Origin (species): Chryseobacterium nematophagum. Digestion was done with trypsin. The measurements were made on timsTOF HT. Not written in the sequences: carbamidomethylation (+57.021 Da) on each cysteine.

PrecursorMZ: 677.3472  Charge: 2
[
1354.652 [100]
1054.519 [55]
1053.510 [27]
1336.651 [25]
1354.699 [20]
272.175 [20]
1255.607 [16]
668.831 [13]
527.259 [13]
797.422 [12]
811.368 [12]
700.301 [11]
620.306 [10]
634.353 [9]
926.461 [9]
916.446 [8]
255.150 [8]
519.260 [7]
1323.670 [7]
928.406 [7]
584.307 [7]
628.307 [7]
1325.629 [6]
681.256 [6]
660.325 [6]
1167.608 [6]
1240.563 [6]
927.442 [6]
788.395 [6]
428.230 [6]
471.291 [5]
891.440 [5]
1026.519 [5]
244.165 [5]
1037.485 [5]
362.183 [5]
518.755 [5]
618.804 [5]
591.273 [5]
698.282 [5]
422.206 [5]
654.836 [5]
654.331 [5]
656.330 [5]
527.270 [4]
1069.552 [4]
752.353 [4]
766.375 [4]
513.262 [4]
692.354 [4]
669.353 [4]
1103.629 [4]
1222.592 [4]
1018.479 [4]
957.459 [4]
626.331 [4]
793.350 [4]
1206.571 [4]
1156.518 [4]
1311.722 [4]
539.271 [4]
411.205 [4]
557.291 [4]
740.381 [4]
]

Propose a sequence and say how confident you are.
WIQEYYGGIPK (confidence 99%)

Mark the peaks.
244.165 (y2), 272.175 (a2), 411.205 (b3-NH3), 428.230 (b3), 471.291 (y5), 518.755 (y9-H2O++), 519.260 (y9-NH3++), 539.271 (b4-H2O), 584.307 (y10++), 634.353 (y6), 668.831 (parent-NH3++), 797.422 (y7), 926.461 (y8), 1037.485 (y9-NH3), 1054.519 (y9), 1167.608 (y10)

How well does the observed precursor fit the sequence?
Taking 677.3455 as the calculated m/z, the error equals +2.5 ppm.

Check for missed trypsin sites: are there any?
Missed cleavages: none.

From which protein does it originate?
Insulinase family protein (D1631_15235, A0A3M7THZ9), residues 224 to 234 (other genes whose proteins hold it: 1).